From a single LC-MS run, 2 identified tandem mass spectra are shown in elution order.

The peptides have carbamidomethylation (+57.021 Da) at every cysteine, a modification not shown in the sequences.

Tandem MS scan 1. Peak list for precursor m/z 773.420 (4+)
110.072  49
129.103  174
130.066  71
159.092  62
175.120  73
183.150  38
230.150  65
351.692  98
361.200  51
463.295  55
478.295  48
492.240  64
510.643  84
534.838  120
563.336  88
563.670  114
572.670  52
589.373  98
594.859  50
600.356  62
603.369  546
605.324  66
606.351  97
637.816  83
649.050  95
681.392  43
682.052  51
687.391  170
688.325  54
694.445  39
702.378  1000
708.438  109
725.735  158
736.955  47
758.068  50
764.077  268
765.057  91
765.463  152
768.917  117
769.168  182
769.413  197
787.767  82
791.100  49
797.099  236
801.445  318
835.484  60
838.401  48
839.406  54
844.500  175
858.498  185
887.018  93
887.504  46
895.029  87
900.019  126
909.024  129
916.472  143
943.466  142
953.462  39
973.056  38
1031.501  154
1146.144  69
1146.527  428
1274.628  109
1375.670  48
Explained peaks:
imm(H) 110.07
imm(W) 159.09
y1 175.12
internal TK 230.15
y5++ 351.69
y2 361.20
b8++ 478.30
y3 492.24
b14+++ 510.64
b9++ 534.84
b15+++ 572.67
b10-NH3++ 594.86
b10++ 603.37
y4 605.32
b16+++ 606.35
y10++ 637.82
b17+++ 649.05
b18+++ 687.39
y5 702.38
b12++ 708.44
b19+++ 725.74
b13++ 736.96
b20+++ 764.08
b14++ 765.46
precursor-H2O++++ 768.92
precursor-NH3++++ 769.17
precursor-NH3++++ isotope 769.41
b21+++ 797.10
y6 801.45
y14++ 838.40
b15++ 858.50
b16-H2O++ 900.02
b16++ 909.02
y7 916.47
y16++ 943.47
y8 1031.50
y9 1146.53
y10 1274.63
y11 1375.67
Ranking: {"GYRRPVLLLHPLGGWTKDDDVPLMWR": "99%"}

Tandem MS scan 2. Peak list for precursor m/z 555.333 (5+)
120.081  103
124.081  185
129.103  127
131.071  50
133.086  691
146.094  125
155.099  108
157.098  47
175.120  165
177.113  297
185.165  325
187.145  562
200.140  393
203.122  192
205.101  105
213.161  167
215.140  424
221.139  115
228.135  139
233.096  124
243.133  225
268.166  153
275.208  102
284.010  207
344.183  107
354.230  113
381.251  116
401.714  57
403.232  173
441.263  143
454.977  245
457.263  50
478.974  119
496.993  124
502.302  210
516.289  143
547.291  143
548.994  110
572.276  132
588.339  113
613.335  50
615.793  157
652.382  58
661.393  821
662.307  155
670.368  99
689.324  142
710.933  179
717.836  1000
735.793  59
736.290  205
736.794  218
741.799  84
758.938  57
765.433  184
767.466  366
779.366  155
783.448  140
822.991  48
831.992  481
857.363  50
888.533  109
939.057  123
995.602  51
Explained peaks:
imm(F) 120.08
y1-H2O 129.10
a2 185.17
b2 213.16
internal PGL 268.17
y2 275.21
internal TLE 344.18
internal PGLI 381.25
y7-NH3++ 403.23
y11+++ 441.26
b5 516.29
b6 613.34
y11++ 661.39
b7 670.37
y12++ 710.93
b8-H2O 765.43
y13++ 767.47
b8 783.45
y14-H2O++ 822.99
y14++ 831.99
y15++ 888.53
y16++ 939.06
y17++ 995.60
Ranking: {"VLTMAPGLITLEIVPFRVAAYNKKK": "99%"}

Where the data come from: Sample organism: Homo sapiens. The proteins had been digested by trypsin. The fragments were produced by HCD.